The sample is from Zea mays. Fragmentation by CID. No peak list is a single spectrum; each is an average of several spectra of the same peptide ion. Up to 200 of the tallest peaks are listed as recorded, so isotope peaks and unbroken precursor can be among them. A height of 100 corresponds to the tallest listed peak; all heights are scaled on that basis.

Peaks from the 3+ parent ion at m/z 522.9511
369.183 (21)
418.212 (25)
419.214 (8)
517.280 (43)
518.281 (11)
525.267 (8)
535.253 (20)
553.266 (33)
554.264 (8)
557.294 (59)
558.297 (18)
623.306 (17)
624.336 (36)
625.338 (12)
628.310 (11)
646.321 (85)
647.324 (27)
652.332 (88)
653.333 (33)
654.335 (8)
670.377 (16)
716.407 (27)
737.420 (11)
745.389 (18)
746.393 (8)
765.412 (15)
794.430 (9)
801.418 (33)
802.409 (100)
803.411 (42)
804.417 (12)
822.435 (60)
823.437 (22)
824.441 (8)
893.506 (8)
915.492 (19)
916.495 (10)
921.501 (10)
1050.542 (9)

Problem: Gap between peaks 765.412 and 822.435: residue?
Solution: The spacing of 57.023 matches glycine (G), whose residue mass is 57.021.

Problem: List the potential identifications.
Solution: {"RPDPSVLGVEVWGR": 0.99}

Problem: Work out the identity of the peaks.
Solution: 369.18 b3, 418.21 y3, 419.21 y3 13C, 517.28 y4, 518.28 y4 13C, 525.27 a5, 535.25 b5-H2O, 553.27 b5, 554.26 b5 13C, 624.34 a6, 625.34 a6 13C, 628.31 y5-H2O, 646.32 y5, 647.32 y5 13C, 652.33 b6, 653.33 b6 13C, 654.34 b6 13C2, 737.42 a7, 745.39 y6, 746.39 y6 13C, 765.41 b7, 794.43 a8, 802.41 y7, 803.41 y7 13C, 804.42 y7 13C2, 822.44 b8, 823.44 b8 13C, 824.44 b8 13C2, 893.51 a9, 915.49 y8, 916.50 y8 13C, 921.50 b9, 1050.54 b10

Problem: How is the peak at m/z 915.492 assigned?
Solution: The peak at m/z 915.492 belongs to y8, i.e. the last 8 residues (LGVEVWGR), charge 1+.